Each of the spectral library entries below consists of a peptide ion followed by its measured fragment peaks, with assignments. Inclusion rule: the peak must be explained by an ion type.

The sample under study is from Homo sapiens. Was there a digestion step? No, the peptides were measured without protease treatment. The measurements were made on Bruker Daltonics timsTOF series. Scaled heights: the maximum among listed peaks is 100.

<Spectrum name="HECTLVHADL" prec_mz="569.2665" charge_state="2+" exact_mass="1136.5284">
<productMz>267.101 455.221 471.161 503.721 554.282 556.246 566.231 584.243 655.317 665.302 667.368 683.312 820.370 871.428 873.411 1000.480</productMz>
<rel>9 24 9 31 11 8 5 18 21 9 8 100 34 20 10 28</rel>
<assignment>"b2" "y4" "b4" "b9++" "y5" "a5" "b5-H2O" "b5" "a6" "b6-H2O" "y6" "b6" "b7" "y8" "b8-H2O" "y9"</assignment>
</Spectrum>
Chance of being right: 99%

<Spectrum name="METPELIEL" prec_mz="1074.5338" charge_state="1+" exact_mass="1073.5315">
<productMz>261.086 340.183 362.133 441.228 453.264 457.191 582.312 588.229 673.317 683.313 695.387 701.313 713.403 786.405 796.387 814.404 943.441 1056.522</productMz>
<rel>4 30 11 17 38 4 32 35 19 63 6 96 96 22 47 100 38 13</rel>
<assignment>"b2" "int PEL" "b3" "int TPEL" "int PELI" "int ETPE" "int PELIE" "b5" "a6" "b6-H2O" "y6-H2O" "b6" "y6" "a7" "b7-H2O" "b7" "b8" "parent-H2O"</assignment>
</Spectrum>
Chance of being right: 99%